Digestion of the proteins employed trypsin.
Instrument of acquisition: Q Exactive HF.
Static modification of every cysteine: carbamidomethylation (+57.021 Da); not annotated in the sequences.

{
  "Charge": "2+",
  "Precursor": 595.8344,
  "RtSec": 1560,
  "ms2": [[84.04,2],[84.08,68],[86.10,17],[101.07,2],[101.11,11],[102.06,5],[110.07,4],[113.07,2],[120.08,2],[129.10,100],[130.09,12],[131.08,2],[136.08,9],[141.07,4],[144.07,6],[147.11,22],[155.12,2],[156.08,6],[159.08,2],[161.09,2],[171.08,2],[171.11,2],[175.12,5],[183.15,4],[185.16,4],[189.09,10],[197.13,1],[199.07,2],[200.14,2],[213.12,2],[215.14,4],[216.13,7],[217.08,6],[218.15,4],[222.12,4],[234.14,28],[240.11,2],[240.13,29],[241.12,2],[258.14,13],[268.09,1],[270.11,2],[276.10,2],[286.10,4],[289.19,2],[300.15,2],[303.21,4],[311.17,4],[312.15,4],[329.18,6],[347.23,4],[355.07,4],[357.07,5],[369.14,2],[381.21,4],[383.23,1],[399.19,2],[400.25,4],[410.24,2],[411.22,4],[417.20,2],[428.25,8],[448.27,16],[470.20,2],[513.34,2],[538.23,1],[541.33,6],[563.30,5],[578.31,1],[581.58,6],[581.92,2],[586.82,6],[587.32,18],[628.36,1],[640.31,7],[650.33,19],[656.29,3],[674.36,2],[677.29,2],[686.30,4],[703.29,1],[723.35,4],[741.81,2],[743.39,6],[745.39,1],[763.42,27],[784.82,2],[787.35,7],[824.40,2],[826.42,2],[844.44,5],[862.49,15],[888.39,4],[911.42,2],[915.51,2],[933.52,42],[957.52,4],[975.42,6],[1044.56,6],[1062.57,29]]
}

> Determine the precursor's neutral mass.
1189.654 Da, found by subtracting 1.00728 from the m/z and multiplying the difference by 2.

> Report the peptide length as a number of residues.
Peptide length = 11 residues.

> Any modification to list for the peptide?
No, none to report.

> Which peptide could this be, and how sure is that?
KEAVISDTLSK
Confidence in the match: 99%

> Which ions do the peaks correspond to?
{"129.10": "y1-H2O", "84.08": "imm(K-NH3)", "933.52": "y9", "1062.57": "y10", "240.13": "b2-H2O", "234.14": "y2", "763.42": "y7", "147.11": "y1", "650.33": "y6", "587.32": "parent-NH3^2+", "86.10": "imm(L/I)", "448.27": "y4", "862.49": "y8", "258.14": "b2", "130.09": "y1-NH3", "101.11": "a1", "428.25": "b4", "216.13": "y2-H2O", "329.18": "b3", "743.39": "b7", "586.82": "parent-H2O^2+", "541.33": "b5", "1044.56": "b10", "102.06": "imm(E)", "844.44": "b8", "563.30": "y5", "957.52": "b9", "347.23": "y3", "400.25": "a4", "311.17": "b3-H2O", "312.15": "b3-NH3", "411.22": "b4-NH3", "215.14": "internal TL", "84.04": "imm(E-H2O)", "410.24": "b4-H2O", "915.51": "y9-H2O", "300.15": "internal EAV", "241.12": "b2-NH3", "513.34": "a5", "171.11": "internal AV", "826.42": "b8-H2O", "417.20": "internal ISDT", "197.13": "internal TL-H2O", "628.36": "b6"}
Further peaks fit a co-eluting peptide: DTSTMGYM[Oxidation]AAK (2+), giving b2 217.08, y2 218.15, y3 289.19, y7 787.35, y8 888.39, y9 975.42